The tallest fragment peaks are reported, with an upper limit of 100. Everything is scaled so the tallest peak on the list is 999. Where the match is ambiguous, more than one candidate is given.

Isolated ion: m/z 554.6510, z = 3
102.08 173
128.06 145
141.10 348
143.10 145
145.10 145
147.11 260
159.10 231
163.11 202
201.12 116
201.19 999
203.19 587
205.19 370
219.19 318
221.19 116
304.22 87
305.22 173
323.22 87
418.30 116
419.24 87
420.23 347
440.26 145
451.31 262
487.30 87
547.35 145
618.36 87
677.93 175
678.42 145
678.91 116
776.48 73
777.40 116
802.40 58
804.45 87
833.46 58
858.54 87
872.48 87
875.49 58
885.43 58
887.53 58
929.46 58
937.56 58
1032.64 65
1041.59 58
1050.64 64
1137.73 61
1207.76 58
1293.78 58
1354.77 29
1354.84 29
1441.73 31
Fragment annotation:
858.54: y_5
418.30: b_1 +(+304.21)-L
547.35: b_2 +E
804.45: b_4 +EQ
875.49: b_5 +A
305.22: tag ion
Best match: (+304.21)-LEEQAAQHK(+304.21)
Probability: 0.90
Not ruled out: none
Precursor error: -2.8 ppm; Explained intensity: 9%; Backbone bonds with an ion: 4 of 8; From protein: Plectin (PLEC, Q15149); Measured neutral mass: 1660.931 Da; Order taken from the database: E3-Q4, A6-K9

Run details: Species sampled: Homo sapiens. The sample: strain: Calu-3; material: cells. Protease for the digest: trypsin. Note that the instrument was TripleTOF 5600.